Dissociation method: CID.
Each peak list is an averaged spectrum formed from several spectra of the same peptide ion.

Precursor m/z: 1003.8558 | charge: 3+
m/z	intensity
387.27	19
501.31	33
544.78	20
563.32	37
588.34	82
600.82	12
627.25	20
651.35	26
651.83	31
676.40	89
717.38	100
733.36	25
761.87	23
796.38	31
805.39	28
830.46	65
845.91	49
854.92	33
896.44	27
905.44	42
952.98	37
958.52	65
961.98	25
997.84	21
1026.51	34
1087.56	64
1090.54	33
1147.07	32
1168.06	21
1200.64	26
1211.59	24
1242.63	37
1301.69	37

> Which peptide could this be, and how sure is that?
{"VHQVVLPEDAVDYGSVTLEQIESNIVR": "99%"}

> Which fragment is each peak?
387.27,y3
501.31,y4
544.78,b10++
563.32,b5
588.34,y5
600.82,y10++
627.25,int PEDAVD
651.35,y11++
651.83,b12++
676.40,b6
717.38,y6
733.36,b13++
761.87,b14++
796.38,b15-H2O++
805.39,b15++
830.46,y7
845.91,b16-H2O++
854.92,b16++
896.44,b17-H2O++
905.44,b17++
952.98,b18-H2O++
958.52,y8
961.98,b18++
997.84,precursor-H2O+++
1026.51,b19++
1087.56,y9
1090.54,b20++
1147.07,b21++
1200.64,y10
1211.59,b22++
1301.69,y11

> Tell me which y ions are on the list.
y3, y4, y5, y6, y7, y8, y9, y10 and y11.

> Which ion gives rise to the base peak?
The ion y6 gives the peak at m/z 717.38; it corresponds to the last 6 residues (ESNIVR), charge 1+.

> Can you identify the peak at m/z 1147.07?
The annotation at m/z 1147.07 is b21++, which stands for the first 21 residues (VHQVVLPEDAVDYGSVTLEQI), charge 2+.

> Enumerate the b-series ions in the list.
b5, b6, b10, b12, b13, b14, b15, b16, b17, b18, b19, b20, b21 and b22.